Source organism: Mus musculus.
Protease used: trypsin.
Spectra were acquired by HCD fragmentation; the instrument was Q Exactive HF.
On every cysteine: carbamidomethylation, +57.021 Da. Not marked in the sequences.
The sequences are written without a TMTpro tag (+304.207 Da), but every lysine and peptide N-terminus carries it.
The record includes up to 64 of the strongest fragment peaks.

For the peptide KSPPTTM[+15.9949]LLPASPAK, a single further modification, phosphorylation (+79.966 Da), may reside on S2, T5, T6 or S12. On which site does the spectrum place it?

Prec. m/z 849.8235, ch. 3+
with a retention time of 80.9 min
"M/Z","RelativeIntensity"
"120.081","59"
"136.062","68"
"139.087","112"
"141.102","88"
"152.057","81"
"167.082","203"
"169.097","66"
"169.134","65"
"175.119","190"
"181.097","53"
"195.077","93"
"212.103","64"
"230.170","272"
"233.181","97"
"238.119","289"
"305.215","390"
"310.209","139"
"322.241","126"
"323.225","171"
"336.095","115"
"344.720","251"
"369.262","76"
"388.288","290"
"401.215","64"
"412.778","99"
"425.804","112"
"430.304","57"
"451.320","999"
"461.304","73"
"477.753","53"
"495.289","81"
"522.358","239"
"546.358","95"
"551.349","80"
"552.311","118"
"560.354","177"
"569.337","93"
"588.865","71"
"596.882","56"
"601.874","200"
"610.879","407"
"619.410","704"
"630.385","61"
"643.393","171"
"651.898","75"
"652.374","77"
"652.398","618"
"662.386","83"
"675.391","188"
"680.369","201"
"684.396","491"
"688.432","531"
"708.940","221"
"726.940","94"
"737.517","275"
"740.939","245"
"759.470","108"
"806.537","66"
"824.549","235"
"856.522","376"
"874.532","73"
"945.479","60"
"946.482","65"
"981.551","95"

The evidence from b6++ at 610.879, b7++ at 684.396 and b8++ at 740.939 fits S12 and not T6. Ion(s) b6++ at 610.879, b7++ at 684.396 and b8++ at 740.939: match for S12, no match for T5. For b6++ at 610.879, b7++ at 684.396 and b8++ at 740.939, S12 gives a match and placement on S2 gives none. Answer: S12 (KSPPTTM[+15.9949]LLPAS[+79.9663]PAK).

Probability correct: 99%
Interpreted peaks:
  451.320 y1+
  619.410 y3+
  688.432 y4-H3PO4+
  684.396 b7++
  610.879 b6++
  305.215 cleaved tag
  856.522 y6-H3PO4+
  737.517 b1+
  344.720 y4-H3PO4++
  740.939 b8++
  522.358 y2+
  824.549 b2+
  601.874 b6-H2O++
  675.391 b7-H2O++
  560.354 b5++
  310.209 y3++
  336.095 PAS[+79.9663] internal
  759.470 y5-H3PO4+
  412.778 b2++
  141.102 PA-CO internal
  551.349 b5-H2O++
  369.262 b1++
  461.304 b3++
  169.097 PA internal
  806.537 b2-H2O+
  477.753 y6++